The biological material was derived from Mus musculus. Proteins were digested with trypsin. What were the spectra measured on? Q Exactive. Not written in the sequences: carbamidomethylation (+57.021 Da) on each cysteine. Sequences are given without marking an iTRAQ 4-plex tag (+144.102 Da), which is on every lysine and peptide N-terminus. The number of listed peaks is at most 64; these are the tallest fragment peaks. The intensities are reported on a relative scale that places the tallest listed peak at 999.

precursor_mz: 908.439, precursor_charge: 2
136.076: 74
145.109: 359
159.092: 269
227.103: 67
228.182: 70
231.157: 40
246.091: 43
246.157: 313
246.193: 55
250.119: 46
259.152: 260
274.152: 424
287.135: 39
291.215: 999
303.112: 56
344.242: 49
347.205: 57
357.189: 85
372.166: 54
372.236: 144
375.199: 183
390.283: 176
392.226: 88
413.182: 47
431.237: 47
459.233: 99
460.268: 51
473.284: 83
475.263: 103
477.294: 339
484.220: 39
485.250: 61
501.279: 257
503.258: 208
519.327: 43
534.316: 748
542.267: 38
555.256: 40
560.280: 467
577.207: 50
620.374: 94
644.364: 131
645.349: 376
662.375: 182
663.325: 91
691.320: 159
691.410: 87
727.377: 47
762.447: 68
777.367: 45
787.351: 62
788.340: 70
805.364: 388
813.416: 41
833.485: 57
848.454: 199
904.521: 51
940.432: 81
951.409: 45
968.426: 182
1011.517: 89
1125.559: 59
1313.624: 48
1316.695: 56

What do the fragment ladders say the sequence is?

The neutral mass of the precursor (m/z 908.439, 2+) is 1814.863 Da.

The y ions, taken from the C-terminus, build up from water plus a proton (19.018):
y1 291.215: +272.197 = K(+144.10)
y2 477.294: +186.079 = W
y3 534.316: +57.022 = G
y4 662.375: +128.059 = Q
y5 848.454: +186.079 = W
y6 1011.517: +163.063 = Y
y7 1125.559: +114.042 = N
y9 1313.624: +188.065 = maybe G + M, or S + T; order not shown
Intact peptide (MH+) less the final y ion: 502.25 = unidentified residues

b ions: N-terminus first, starting mass one proton (1.007):
b1 274.152: +273.145 = E with the terminal +144.10
b2 375.199: +101.047 = T
b3 503.258: +128.059 = Q
b4 560.280: +57.022 = G
b5 691.320: +131.040 = M
b6 805.364: +114.044 = N
b7 968.426: +163.062 = Y

ETQGMNYWQGWK matches; calculated mass 1814.865 Da.

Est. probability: 99%
Fragment ions:
136.076 → imm Y
145.109 → cleaved tag
159.092 → imm W
246.091 → int. MN
246.157 → a1
274.152 → b1
287.135 → int. TQG
291.215 → y1
303.112 → int. GMN
347.205 → a2
357.189 → b2-H2O
372.166 → int. WQG
375.199 → b2
460.268 → y2-NH3
475.263 → a3
477.294 → y2
485.250 → b3-H2O
503.258 → b3
534.316 → y3
542.267 → b4-H2O
560.280 → b4
644.364 → y4-H2O
645.349 → y4-NH3
662.375 → y4
663.325 → a5
691.320 → b5
777.367 → a6
787.351 → b6-H2O
788.340 → b6-NH3
805.364 → b6
848.454 → y5
940.432 → a7
951.409 → b7-NH3
968.426 → b7
1011.517 → y6
1125.559 → y7
1313.624 → y9